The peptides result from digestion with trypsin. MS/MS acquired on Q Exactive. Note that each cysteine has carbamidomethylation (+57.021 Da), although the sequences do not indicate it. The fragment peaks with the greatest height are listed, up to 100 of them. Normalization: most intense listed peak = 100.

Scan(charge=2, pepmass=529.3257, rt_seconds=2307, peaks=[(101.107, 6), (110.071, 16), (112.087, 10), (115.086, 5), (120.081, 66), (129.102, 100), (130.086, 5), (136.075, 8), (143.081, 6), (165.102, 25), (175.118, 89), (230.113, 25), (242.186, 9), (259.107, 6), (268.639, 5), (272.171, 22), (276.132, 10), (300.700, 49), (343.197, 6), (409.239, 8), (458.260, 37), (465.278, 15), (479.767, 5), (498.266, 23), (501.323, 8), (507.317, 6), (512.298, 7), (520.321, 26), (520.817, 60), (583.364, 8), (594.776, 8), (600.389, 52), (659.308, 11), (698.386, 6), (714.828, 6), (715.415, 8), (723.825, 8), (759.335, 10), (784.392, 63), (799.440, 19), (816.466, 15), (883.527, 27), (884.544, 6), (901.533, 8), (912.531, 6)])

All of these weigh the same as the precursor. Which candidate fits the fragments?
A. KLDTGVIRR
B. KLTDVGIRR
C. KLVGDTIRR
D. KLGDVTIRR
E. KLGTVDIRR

B fits best. In terms of matched b and y ions, the counts are 8 for A, 10 for B, 5 for C, 5 for D and 5 for E.

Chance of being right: 0.99
Identified fragments: 101.107 a1, 112.087 imm. R-NH3, 175.118 y1, 242.186 b2, 300.700 y5²⁺, 458.260 b4, 465.278 y8²⁺, 501.323 y4, 520.321 p-H2O²⁺, 520.817 p-NH3²⁺, 583.364 y5-NH3, 600.389 y5, 698.386 y6-NH3, 715.415 y6, 799.440 y7-NH3, 816.466 y7, 883.527 b8, 912.531 y8-NH3